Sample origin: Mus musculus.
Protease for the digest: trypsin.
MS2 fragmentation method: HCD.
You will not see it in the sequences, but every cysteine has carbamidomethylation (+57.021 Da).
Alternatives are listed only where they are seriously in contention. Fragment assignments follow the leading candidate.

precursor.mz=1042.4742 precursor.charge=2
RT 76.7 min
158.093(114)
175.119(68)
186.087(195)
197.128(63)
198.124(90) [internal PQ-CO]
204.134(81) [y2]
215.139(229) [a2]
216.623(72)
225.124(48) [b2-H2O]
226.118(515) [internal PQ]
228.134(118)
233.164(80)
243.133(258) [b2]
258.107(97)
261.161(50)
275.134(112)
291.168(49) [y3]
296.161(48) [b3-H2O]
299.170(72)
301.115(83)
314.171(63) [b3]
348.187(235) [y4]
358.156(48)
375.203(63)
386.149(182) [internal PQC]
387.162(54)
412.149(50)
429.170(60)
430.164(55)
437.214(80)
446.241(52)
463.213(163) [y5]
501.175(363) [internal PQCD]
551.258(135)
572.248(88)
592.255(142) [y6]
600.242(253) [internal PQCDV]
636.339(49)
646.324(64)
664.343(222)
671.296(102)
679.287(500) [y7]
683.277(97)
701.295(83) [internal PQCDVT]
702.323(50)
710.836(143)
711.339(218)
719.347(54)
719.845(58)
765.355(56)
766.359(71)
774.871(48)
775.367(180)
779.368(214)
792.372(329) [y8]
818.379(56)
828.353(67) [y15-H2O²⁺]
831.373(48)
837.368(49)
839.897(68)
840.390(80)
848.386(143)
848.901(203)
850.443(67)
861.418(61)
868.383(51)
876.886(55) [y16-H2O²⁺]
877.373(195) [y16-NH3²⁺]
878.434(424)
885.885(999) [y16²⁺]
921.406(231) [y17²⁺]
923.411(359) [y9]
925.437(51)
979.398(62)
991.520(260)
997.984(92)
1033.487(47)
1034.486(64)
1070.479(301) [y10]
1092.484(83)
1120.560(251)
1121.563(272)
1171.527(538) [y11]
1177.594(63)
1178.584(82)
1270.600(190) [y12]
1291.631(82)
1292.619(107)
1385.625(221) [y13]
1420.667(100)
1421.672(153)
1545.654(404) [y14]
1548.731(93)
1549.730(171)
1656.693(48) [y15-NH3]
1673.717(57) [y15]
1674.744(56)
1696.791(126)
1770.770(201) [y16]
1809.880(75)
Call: ELAPQCDVTFMLSEDGSGK (confidence 99%)
Mods: only the fixed ones; Calculated monoisotopic mass: 2082.9238 Da; Bonds covered: 16 of 18; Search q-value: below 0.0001; Protein match: Hexokinase HKDC1 (Hkdc1, Q91W97); Measured neutral mass: 2082.934 Da; Order not shown by the fragments: E1-L2, G18-K19